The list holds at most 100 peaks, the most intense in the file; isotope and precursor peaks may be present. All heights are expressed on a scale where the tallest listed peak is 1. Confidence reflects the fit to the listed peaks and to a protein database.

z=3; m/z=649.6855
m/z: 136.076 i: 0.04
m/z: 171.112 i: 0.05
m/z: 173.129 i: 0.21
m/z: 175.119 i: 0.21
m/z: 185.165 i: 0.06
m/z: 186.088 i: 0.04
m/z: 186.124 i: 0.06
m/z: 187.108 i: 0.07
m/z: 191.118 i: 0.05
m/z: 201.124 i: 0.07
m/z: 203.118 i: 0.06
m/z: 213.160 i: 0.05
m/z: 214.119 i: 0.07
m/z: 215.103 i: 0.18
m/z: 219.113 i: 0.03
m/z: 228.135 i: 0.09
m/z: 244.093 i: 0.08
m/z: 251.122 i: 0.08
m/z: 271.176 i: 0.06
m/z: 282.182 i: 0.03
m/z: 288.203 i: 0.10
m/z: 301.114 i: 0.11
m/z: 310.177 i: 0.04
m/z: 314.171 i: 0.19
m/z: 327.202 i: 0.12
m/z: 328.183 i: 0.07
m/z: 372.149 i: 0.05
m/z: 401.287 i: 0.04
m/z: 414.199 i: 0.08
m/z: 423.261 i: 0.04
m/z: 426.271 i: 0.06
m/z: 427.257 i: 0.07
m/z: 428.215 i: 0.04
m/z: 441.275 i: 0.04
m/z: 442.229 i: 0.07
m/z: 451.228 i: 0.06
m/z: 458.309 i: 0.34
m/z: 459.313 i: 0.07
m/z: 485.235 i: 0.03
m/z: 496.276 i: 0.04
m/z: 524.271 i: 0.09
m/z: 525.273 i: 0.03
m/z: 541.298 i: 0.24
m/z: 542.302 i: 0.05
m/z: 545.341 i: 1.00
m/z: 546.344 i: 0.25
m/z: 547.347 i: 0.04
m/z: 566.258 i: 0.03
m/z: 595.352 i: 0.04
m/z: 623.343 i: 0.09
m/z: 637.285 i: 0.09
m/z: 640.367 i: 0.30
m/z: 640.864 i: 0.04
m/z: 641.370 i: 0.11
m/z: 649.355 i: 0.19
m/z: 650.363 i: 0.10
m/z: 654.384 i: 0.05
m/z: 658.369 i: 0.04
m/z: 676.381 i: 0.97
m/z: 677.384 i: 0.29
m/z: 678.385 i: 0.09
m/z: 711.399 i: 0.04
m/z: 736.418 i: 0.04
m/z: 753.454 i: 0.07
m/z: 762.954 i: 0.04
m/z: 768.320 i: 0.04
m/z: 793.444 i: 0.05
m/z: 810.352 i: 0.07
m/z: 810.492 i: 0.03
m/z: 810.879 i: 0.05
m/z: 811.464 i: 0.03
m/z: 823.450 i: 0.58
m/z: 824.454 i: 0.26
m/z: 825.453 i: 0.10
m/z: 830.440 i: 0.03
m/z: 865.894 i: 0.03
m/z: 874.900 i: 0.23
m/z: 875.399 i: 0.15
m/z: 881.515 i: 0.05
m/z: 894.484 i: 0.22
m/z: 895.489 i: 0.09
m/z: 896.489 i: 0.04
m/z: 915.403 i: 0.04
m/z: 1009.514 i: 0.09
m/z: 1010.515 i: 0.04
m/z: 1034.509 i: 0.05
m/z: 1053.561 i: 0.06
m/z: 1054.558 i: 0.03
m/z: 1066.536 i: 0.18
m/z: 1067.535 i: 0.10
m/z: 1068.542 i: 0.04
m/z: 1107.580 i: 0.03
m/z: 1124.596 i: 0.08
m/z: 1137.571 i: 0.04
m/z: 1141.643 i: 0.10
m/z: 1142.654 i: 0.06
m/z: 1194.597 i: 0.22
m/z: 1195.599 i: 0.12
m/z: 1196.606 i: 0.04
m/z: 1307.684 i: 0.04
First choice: VDVLNVLGAGDAFMSGLLR (confidence 0.99)
Modifications: none
Mass error: +2.6 ppm
Backbone bonds with an ion: 17 of 18
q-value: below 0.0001
Protein match: 5-dehydro-2-deoxygluconokinase (iolC, A0A6L9JDN1)
Protein positions: 271-289
Organism: Photorhabdus laumondii
Stretches of unproven order: V1-D2
Peaks accounted for:
* 545.341 = y5
* 676.381 = y6
* 823.450 = y7
* 458.309 = y4
* 640.367 = b6
* 677.384 = y6 isotope
* 824.454 = y7 isotope
* 546.344 = y5 isotope
* 541.298 = b5
* 1194.597 = y12
* 894.484 = y8
* 175.119 = y1
* 314.171 = b3
* 215.103 = b2
* 1066.536 = y10
* 327.202 = int. VLN
* 1195.599 = y12 isotope
* 301.114 = int. GAGD
* 641.370 = b6 isotope
* 825.453 = y7 2nd isotope
* 288.203 = y2
* 1067.535 = y10 isotope
* 678.385 = y6 2nd isotope
* 895.489 = y8 isotope
* 524.271 = b5-NH3
* 1009.514 = y9
* 228.135 = int. LN
* 623.343 = b6-NH3
* 244.093 = int. AGD
* 1124.596 = b12
* 459.313 = y4 isotope
* 187.108 = a2
* 442.229 = int. DVLN
* 427.257 = b4
* 328.183 = int. DVL
* 214.119 = int. NV
* 753.454 = b7
* 271.176 = y2-NH3
* 1053.561 = b11
* 186.124 = int. NV-CO
* 426.271 = int. VLNV
* 185.165 = int. VL-CO
* 881.515 = b9
* 793.444 = b8-NH3
* 171.112 = int. LG
* 542.302 = b5 isotope
* 213.160 = int. VL
* 191.118 = int. AF-CO
* 1307.684 = y13
* 401.287 = y3
* 1010.515 = y9 isotope
* 547.347 = y5 2nd isotope
* 1196.606 = y12 2nd isotope
* 736.418 = b7-NH3
* 1068.542 = y10 2nd isotope
* 658.369 = y6-H2O
* 186.088 = int. GAG
* 1137.571 = y11
* 896.489 = y8 2nd isotope
* 1054.558 = b11 isotope
* 219.113 = int. AF
* 525.273 = b5-NH3 isotope

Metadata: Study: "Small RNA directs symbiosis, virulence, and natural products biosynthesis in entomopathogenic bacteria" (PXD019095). The sample was prepared from Photorhabdus laumondii. Cleavage enzyme: trypsin. The mass spectrometer used for acquisition was Q Exactive.